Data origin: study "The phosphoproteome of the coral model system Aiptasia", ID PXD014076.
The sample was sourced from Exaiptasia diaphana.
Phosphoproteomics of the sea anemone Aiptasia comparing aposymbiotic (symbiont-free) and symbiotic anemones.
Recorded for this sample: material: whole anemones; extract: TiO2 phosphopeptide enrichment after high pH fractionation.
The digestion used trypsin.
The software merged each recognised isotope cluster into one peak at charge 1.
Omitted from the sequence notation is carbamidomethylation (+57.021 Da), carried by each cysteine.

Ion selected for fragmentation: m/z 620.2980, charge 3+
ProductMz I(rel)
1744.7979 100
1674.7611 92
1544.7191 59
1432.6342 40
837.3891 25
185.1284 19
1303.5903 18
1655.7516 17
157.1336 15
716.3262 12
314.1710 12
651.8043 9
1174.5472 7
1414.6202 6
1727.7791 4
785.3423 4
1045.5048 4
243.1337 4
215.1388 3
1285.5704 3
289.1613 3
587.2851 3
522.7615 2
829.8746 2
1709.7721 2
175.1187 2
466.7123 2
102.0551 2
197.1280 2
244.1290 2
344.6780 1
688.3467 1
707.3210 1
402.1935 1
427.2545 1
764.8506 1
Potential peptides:
1) IAELEEELENERNNR via the M+1 peak | 0.50
2) IAELEEELEN[+0.9840]ERNNR | 0.35
Deamidation and a 13C precursor both add about 1 Da.
Matched peaks (best match): 175.12: y1 +R | 289.16: y2 +N | 688.35: y5 +ERN | 344.68: y5^2 | 522.76: y8^2 +LEN | 587.29: y9^2 +E | 651.80: y10^2 +E | 716.33: y11^2 +E | 1544.72: y12 +L | 837.39: y13^2 +E | 1744.80: y14 +A | 185.13: b2 +IA | 314.17: b3 +E | 427.25: b4 +L | 1285.57: y10-17 | 1414.62: y11-17 | 707.32: y11-18^2 | 1655.75: y13-18 | 1727.78: y14-17 | 157.13: a2 | 215.14: internal-EL-28 | 243.13: internal-EL | 102.06: imm E